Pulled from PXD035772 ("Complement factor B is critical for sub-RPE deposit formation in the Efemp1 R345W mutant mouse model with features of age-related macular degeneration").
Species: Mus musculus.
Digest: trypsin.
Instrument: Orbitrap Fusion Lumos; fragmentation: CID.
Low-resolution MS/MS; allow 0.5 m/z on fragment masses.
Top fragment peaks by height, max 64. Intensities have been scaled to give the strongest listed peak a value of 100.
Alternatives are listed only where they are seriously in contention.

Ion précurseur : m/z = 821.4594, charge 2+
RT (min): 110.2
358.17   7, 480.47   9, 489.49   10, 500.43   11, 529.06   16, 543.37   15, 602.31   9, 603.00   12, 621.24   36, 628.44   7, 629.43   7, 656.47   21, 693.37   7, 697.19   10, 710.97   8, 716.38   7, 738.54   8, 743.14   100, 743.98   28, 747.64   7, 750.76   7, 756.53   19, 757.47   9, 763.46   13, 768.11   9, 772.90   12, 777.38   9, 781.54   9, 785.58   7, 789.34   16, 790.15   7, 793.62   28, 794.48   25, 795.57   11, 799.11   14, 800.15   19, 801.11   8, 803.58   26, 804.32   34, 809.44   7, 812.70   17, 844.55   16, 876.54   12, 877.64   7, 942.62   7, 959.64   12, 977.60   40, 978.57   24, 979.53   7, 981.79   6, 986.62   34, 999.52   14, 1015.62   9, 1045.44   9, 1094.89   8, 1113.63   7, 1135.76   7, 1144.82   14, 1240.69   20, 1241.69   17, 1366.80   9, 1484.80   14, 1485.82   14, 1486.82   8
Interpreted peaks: 986.62 is y9, 656.47 is b4, 812.70 is precursor-H2O++, 543.37 is b3, 500.43 is y4-H2O, 1366.80 is b11, 628.44 is a4, 358.17 is b1
Top hit: (tmt)-QANIPLSNGLETR
Confidence in the match: 0.90
Modified residues: a TMT 6/10/11-plex tag on the N-terminus
Chemical formula: C67[13C]4H121N20[15N]O23
Monoisotopic mass: 1640.9049 Da
Share of listed intensity explained: 13%
Backbone bonds with an ion: 4 of 12
Organism: Mus musculus
Order not shown by the fragments: A2-N3, P5-E11, T12-R13